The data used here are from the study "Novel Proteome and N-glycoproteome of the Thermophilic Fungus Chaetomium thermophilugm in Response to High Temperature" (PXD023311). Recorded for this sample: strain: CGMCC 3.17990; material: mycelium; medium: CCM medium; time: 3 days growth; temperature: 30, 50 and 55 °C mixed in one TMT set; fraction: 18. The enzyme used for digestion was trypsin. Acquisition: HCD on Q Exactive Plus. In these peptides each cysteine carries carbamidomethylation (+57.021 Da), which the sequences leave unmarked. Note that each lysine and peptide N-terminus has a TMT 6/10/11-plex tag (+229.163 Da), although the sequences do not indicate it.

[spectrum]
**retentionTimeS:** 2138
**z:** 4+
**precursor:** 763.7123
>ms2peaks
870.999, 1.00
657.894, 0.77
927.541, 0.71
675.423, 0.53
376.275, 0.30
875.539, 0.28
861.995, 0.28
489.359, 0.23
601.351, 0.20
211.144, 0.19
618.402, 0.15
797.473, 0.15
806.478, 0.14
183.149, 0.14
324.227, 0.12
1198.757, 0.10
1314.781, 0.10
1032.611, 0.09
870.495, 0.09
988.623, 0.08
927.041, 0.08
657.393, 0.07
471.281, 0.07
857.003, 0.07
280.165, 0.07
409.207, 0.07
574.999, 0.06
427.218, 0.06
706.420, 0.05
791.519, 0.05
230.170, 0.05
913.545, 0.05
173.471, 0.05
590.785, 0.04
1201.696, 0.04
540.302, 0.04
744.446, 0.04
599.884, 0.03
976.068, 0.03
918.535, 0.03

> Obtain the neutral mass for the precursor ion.
M = (m/z − 1.00728) × 4 = 3050.820 Da.

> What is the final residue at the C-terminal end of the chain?
The residue is lysine (K).

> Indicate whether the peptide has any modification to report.
The answer is no.

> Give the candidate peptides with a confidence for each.
GKFPPSELPLSELPLLLSGELK
Confidence: confident
Alternatives: none close

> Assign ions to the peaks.
183.149 internal-LP-CO; 211.144 internal-LP; 230.170 whole tag; 324.227 internal-LPL; 376.275 y1; 427.218 internal-PSEL; 489.359 y2; 540.302 internal-PLSEL; 599.884 y9++; 601.351 b7++; 618.402 y3; 657.894 b8++; 675.423 y4; 706.420 b9++; 744.446 y5-H2O; 791.519 b3; 797.473 b11-H2O++; 806.478 b11++; 861.995 b12-H2O++; 870.999 b12++; 875.539 y6; 918.535 b13-H2O++; 927.541 b13++; 976.068 b14++; 988.623 y7; 1032.611 b15++; 1198.757 y9; 1201.696 b7; 1314.781 b8

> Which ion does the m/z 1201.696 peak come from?
m/z 1201.696 is labelled b7, which refers to the first 7 residues (GKFPPSE), charge 1+.

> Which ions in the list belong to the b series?
b3, b7, b8, b9, b11, b12, b13, b14 and b15.